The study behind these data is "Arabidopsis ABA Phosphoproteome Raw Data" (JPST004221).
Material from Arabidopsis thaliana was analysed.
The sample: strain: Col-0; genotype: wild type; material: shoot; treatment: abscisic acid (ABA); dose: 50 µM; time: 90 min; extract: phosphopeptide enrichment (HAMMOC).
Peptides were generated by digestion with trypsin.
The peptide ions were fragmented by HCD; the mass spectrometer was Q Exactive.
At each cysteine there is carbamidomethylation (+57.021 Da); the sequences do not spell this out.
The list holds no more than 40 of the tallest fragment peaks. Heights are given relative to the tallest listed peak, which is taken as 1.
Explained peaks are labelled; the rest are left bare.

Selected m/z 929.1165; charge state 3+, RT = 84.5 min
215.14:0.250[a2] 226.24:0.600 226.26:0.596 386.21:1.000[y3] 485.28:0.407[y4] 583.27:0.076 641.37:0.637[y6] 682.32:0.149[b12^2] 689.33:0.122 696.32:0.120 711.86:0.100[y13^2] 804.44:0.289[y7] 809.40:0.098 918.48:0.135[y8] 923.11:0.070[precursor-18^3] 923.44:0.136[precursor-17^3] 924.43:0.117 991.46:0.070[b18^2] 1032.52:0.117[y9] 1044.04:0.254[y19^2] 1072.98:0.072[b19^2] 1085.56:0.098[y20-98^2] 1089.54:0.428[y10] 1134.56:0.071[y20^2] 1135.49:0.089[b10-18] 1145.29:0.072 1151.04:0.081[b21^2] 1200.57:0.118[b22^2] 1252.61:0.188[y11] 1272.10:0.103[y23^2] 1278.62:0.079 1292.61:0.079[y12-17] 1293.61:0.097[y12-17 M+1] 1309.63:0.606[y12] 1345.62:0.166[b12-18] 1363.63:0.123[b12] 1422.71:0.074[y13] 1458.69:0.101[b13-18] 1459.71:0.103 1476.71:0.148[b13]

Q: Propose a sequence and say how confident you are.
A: ELSSTT(ph)PNRSPLIGYGNNYGVVPNR
Estimated confidence: 90%
Other contenders: n/a

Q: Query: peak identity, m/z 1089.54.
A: The ion y10 gives the peak at m/z 1089.54; it corresponds to the last 10 residues (GNNYGVVPNR), charge 1+.